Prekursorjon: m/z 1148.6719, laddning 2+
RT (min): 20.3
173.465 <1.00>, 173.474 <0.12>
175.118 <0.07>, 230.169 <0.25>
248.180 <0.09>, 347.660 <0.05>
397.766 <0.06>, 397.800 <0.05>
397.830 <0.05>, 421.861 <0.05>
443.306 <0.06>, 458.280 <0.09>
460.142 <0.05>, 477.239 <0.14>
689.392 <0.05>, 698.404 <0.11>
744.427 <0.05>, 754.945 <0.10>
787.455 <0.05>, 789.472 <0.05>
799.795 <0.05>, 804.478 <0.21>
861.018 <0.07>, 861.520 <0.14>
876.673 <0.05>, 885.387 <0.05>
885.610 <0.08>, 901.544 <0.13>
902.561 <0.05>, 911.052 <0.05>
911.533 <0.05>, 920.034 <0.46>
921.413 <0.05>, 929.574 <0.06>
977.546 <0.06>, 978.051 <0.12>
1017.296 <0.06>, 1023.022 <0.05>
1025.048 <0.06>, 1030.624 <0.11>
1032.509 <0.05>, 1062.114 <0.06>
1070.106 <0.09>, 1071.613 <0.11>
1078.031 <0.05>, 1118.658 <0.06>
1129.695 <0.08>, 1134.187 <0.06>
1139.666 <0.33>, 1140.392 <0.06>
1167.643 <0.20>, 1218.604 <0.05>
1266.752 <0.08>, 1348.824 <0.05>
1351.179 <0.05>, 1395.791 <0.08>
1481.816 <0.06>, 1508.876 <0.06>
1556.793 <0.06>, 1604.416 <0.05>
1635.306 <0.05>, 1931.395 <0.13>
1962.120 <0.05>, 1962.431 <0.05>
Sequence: (tmt)-IDK(tmt)SQVHEIVLVGGSTR (confident)
Chemical formula: C95[13C]8H176N26[15N]2O30 | Bonds covered: 12 of 16 | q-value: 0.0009 | Protein: Heat shock protein 70-like protein (CTHT_0007430, G0RYP6) | Residues whose order the peaks leave open: K3-S4, G13-T16
Fragment annotation: 175.118 is y1+; 230.169 is tag ion; 458.280 is b2+; 477.239 is y5+; 689.392 is y7+; 698.404 is b8++; 754.945 is b9++; 804.478 is b10++; 861.018 is b11++; 861.520 is b11++ 13C; 901.544 is y9+; 902.561 is b4+; 920.034 is y15++; 977.546 is y16++; 978.051 is y16++ 13C; 1030.624 is b5+; 1129.695 is b6+; 1139.666 is parent-H2O++; 1167.643 is y11+; 1266.752 is b7+; 1395.791 is b8+; 1508.876 is b9+

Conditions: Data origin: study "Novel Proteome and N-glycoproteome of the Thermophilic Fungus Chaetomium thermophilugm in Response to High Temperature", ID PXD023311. The material is from Thermochaetoides thermophila. Recorded for this sample: strain: CGMCC 3.17990; material: mycelium; medium: CCM medium; time: 3 days growth; temperature: 30, 50 and 55 °C mixed in one TMT set; fraction: 17. enzyme=trypsin. The fragmentation method was HCD, and the measurements were made on Q Exactive Plus.